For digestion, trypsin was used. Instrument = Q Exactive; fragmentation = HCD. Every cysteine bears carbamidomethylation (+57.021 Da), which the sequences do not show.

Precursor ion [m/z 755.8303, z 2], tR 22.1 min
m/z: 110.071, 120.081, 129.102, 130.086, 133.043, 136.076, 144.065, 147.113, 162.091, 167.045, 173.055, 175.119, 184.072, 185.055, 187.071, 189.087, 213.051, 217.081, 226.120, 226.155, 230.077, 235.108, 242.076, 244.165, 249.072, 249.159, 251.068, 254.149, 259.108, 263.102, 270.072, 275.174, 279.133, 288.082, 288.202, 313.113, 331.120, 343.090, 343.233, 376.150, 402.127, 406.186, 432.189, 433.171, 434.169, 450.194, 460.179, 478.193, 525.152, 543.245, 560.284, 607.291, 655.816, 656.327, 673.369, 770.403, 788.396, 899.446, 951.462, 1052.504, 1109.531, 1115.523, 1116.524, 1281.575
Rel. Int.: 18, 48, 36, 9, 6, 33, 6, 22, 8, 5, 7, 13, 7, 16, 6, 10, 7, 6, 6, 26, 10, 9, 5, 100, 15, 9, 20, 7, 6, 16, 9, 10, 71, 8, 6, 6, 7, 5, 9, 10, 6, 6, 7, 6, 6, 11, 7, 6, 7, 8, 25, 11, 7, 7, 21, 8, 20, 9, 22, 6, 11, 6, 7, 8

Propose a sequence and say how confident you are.
1. DNGDGTYDIGCVPK: very high

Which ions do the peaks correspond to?
- 129.102: y1-H2O
- 130.086: y1-NH3
- 133.043: imm. C(cam)
- 136.076: imm. Y
- 147.113: y1
- 213.051: b2-NH3
- 226.155: y2-H2O
- 230.077: b2
- 244.165: y2
- 270.072: b3-NH3
- 343.233: y3
- 402.127: b4
- 560.284: y5
- 673.369: y6
- 788.396: y7
- 951.462: y8
- 1052.504: y9
- 1109.531: y10
- 1281.575: y12

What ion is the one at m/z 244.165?
The peak at m/z 244.165 is y2: the last 2 residues (PK), charge 1+.

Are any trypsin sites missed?
Missed sites: 0.

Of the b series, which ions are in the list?
b2 and b4.

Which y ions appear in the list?
y1, y2, y3, y5, y6, y7, y8, y9, y10 and y12.